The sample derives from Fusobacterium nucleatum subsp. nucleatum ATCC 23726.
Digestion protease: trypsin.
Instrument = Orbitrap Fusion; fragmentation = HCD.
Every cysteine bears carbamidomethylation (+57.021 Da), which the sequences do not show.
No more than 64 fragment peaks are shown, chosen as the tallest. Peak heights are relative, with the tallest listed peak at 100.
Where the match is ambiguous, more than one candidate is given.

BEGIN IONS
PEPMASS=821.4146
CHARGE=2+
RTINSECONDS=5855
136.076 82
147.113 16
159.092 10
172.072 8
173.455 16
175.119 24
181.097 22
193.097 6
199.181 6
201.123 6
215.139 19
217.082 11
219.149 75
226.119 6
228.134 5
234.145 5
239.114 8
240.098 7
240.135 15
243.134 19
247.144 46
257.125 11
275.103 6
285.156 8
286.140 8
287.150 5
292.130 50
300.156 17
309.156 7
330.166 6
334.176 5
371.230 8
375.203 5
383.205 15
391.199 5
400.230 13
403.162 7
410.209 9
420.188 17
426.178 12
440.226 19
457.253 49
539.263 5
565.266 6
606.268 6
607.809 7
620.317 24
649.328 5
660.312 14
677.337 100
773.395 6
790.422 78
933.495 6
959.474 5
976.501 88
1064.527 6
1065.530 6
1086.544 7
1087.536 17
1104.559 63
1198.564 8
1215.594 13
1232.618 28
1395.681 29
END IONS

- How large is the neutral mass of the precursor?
  1640.815 Da, calculated as (m/z − 1.00728) × 2.

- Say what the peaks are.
  175.119: y(1), 400.230: y(3), 457.253: y(4), 620.317: y(5), 677.337: y(6), 790.422: y(7), 976.501: y(8), 1104.559: y(9), 1232.618: y(10), 1395.681: y(11), 247.144: b(2), 410.209: b(3), 383.205: y(3)-NH3, 440.226: y(4)-NH3, 660.312: y(6)-NH3, 773.395: y(7)-NH3, 959.474: y(8)-NH3, 1087.536: y(9)-NH3, 1215.594: y(10)-NH3, 219.149: a(2), 226.119: PQ internal, 257.125: QQ internal, 292.130: YQ internal, 334.176: LGY internal, 391.199: VYQ internal, 420.188: YQQ internal, 606.268: YQQW internal, 136.076: imm Y, 159.092: imm W

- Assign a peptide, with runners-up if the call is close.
  FVYQQWLGYGPQR
Confidence: confident, 99%
Also possible: nothing close